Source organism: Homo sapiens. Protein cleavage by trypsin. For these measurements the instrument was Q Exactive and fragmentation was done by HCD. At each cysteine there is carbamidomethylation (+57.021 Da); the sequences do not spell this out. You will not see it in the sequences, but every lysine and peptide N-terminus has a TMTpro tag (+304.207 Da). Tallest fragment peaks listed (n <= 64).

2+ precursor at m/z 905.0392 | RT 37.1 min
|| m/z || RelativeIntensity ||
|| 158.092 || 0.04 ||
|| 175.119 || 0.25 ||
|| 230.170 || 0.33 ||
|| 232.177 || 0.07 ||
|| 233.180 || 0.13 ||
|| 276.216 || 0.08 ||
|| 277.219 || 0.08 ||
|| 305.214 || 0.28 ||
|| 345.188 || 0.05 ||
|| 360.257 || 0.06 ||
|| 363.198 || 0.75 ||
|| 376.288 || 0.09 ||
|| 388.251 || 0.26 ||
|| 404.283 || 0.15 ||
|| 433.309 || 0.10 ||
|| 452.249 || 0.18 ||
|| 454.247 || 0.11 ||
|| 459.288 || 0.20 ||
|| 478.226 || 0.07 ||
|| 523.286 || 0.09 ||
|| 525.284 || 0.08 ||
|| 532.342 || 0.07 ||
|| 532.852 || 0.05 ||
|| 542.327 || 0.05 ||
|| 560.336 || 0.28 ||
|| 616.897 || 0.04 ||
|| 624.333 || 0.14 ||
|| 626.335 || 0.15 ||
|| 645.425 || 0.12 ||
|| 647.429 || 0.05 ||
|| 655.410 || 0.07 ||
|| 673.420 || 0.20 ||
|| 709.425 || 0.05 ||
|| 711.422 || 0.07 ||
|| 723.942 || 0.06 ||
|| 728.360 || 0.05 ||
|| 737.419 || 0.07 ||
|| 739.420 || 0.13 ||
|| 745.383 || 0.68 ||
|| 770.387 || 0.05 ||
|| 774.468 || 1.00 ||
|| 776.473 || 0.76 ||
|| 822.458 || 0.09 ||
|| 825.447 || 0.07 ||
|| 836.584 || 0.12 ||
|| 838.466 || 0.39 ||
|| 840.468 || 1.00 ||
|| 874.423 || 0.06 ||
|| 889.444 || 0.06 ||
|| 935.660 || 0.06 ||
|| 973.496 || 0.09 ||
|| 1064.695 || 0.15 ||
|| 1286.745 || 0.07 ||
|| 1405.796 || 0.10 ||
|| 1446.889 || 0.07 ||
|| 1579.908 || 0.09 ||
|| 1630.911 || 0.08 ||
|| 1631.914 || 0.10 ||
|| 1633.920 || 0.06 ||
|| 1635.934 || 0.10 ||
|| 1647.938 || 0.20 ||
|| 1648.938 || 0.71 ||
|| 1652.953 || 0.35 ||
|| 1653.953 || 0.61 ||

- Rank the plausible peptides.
  VKVEPAVDTSR
ID confidence: very high, 99%

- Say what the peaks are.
  y1-NH3 158.092
y1 175.119
intact tag 305.214
y3-H2O 345.188
y3 363.198
a1 376.288
b1 404.283
y4 478.226
b6++ 616.897
b8++ 723.942
y7-NH3 728.360
y7 745.383
b9++ 774.468
b2 836.584
y8 874.423
b3 935.660
y9 973.496
b4 1064.695
y10 1405.796
b8 1446.889

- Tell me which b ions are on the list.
  b1, b2, b3, b4, b6, b8 and b9.